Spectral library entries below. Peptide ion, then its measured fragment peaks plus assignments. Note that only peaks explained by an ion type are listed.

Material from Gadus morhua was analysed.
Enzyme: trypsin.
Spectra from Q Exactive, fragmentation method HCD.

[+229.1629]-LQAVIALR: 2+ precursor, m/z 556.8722
{112.087, 6} imm(R-NH3)
{158.092, 13} y1-NH3
{175.119, 68} y1
{230.170, 100} cleaved tag
{271.177, 12} y2-NH3
{299.171, 7} internal QAV
{315.259, 18} a1
{342.214, 8} y3-NH3
{343.254, 24} b1
{359.240, 8} y3
{471.313, 17} b2
{472.325, 6} y4
{514.355, 6} a3
{542.350, 46} b3
{571.393, 4} y5
{613.424, 8} a4
{641.419, 68} b4
{754.503, 38} b5
{770.489, 28} y7
{825.540, 30} b6
Reliability: high

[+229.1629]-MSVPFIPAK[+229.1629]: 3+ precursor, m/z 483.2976
{120.081, 26} imm(F)
{141.102, 9} internal PA-CO
{169.097, 4} internal PA
{230.170, 49} cleaved tag
{272.686, 25} y3++
{361.210, 13} b1
{376.275, 61} y1
{420.247, 5} a2
{430.231, 5} b2-H2O
{447.312, 56} y2
{448.242, 36} b2
{519.315, 19} a3
{529.300, 10} b3-H2O
{544.365, 94} y3
{547.310, 100} b3
{644.364, 11} b4
{763.437, 25} a5
{791.431, 44} b5
Reliability: high